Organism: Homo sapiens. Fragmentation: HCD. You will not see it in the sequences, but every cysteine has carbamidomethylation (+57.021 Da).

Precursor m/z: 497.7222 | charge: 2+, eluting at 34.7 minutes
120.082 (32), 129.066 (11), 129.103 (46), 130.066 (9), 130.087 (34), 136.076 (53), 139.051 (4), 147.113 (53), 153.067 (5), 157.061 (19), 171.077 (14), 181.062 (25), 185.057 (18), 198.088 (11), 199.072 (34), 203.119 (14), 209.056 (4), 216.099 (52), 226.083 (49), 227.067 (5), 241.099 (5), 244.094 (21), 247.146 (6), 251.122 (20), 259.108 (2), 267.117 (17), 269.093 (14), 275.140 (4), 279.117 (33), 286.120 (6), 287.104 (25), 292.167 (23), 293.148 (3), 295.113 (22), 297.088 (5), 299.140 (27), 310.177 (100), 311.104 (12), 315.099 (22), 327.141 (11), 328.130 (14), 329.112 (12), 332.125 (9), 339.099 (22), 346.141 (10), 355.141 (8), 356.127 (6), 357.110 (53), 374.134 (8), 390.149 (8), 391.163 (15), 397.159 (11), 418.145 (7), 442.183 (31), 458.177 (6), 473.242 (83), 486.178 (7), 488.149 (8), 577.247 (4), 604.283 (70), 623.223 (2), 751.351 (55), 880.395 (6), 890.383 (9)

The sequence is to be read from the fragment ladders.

With a charge of 2+, the precursor at m/z 497.7222 amounts to 993.430 Da as a neutral molecule.

Reading from the C-terminal end, the y series starts at water plus a proton (19.018):
y1 147.113: +128.095 = K
y2 310.177: +163.064 = Y
y3 473.242: +163.065 = Y
y4 604.283: +131.041 = M
y5 751.351: +147.068 = F
y6 880.395: +129.044 = E
What remains between the final y ion and the whole peptide (MH+)? 114.04 = N

b ions in order from the N-terminus, measured from a proton (1.007):
b2 244.094: +243.087 = perhaps D + Q, or E + N, or G + W (order unknown)
b3 391.163: +147.069 = F

NEFMYYK matches; calculated mass 993.427 Da.

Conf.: near certain, 99%
Interpreted peaks: 120.082: imm F | 129.103: y1-H2O | 130.087: y1-NH3 | 136.076: imm Y | 147.113: y1 | 216.099: a2 | 226.083: b2-H2O | 227.067: b2-NH3 | 244.094: b2 | 251.122: int. FM-CO | 267.117: int. MY-CO | 279.117: int. FM | 292.167: y2-H2O | 293.148: y2-NH3 | 295.113: int. MY | 310.177: y2 | 374.134: b3-NH3 | 391.163: b3 | 442.183: int. FMY | 458.177: int. MYY | 473.242: y3 | 604.283: y4 | 751.351: y5 | 880.395: y6